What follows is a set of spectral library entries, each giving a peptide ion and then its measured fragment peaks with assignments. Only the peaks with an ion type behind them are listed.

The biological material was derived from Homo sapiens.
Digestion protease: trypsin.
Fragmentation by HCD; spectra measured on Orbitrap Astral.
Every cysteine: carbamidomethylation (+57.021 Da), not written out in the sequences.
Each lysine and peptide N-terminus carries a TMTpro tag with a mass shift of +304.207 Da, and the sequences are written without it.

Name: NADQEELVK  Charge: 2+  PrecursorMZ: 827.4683
258.109 ... 9 int(QE)
305.213 ... 30 whole tag
387.153 ... 7 int(QEE)
391.260 ... 10 a1+
419.256 ... 39 b1+
451.320 ... 100 y1+
462.297 ... 13 a2+
490.297 ... 18 b2+
502.177 ... 4 int(DQEE)
550.388 ... 29 y2+
605.321 ... 74 b3+
663.473 ... 27 y3+
733.377 ... 26 b4+
774.510 ... 6 y4-H2O+
792.515 ... 23 y4+
818.461 ... 4 prec-H2O++
818.949 ... 11 prec-NH3++
834.425 ... 14 a5+
862.427 ... 30 b5+
963.470 ... 6 a6+
974.442 ... 6 b6-NH3+
991.462 ... 69 b6+
1031.609 ... 6 y6-H2O+
1032.586 ... 18 y6-NH3+
1049.619 ... 17 y6+
1076.560 ... 5 a7+
1087.518 ... 4 b7-NH3+
1104.548 ... 65 b7+
1164.640 ... 9 y7+
1175.629 ... 5 a8+
1203.618 ... 30 b8+
1235.683 ... 5 y8+
Reliability: 0.99

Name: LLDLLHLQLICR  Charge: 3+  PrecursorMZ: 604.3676
110.071 ... 100 imm. H
175.119 ... 10 y1+
214.154 ... 2 int(LQ-CO)
223.155 ... 15 int(LH-CO)
229.118 ... 4 int(LD)
242.149 ... 11 int(LQ)
251.151 ... 10 int(LH)
274.120 ... 3 int(IC)
305.215 ... 5 whole tag
318.122 ... 9 y2-NH3+
335.149 ... 7 y2+
364.233 ... 2 int(LLH)
418.297 ... 6 b1+
431.207 ... 4 y3-NH3+
448.232 ... 7 y3+
461.747 ... 3 y7-NH3++
470.262 ... 16 y7++
492.294 ... 5 int(LHLQ)
505.321 ... 6 b6++
518.289 ... 3 y8-NH3++
526.805 ... 2 y8++
531.383 ... 5 b2+
561.316 ... 10 y4+
561.861 ... 2 b7++
625.890 ... 9 b8++
640.864 ... 5 y10++
646.408 ... 66 b3+
672.348 ... 10 y5-NH3+
689.375 ... 44 y5+
731.500 ... 6 a4+
759.491 ... 40 b4+
785.430 ... 2 y6-NH3+
802.460 ... 63 y6+
844.584 ... 3 a5+
872.580 ... 29 b5+
922.497 ... 2 y7-NH3+
939.520 ... 45 y7+
1052.602 ... 9 y8+
1263.673 ... 2 y10-NH3+
1280.708 ... 3 y10+
1393.795 ... 5 y11+
Reliability: 0.99

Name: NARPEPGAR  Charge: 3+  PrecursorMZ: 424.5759
112.087 ... 19 imm. R-NH3
155.082 ... 4 int(PG)
157.107 ... 3 y1-H2O+
158.092 ... 15 y1-NH3+
175.119 ... 53 y1+
199.107 ... 6 int(PE-CO)
200.620 ... 3 y4++
226.118 ... 5 int(PGA)
227.102 ... 8 int(PE)
229.128 ... 4 y2-NH3+
286.150 ... 5 y3-NH3+
303.176 ... 2 y3+
305.212 ... 2 whole tag
313.666 ... 5 y6++
323.701 ... 24 b3++
382.219 ... 3 y4-H2O+
383.204 ... 26 y4-NH3+
391.716 ... 2 y7++
400.230 ... 100 y4+
418.572 ... 3 prec-H2O+++
419.258 ... 20 b1+
427.239 ... 3 y8++
436.748 ... 28 b5++
462.298 ... 5 a2+
490.294 ... 14 b2+
511.261 ... 5 y5-H2O+
513.785 ... 25 b7++
529.273 ... 3 y5+
549.301 ... 16 b8++
609.296 ... 5 y6-NH3+
626.325 ... 75 y6+
629.369 ... 14 b3-NH3+
765.398 ... 6 y7-NH3+
836.436 ... 13 y8-NH3+
Reliability: 0.99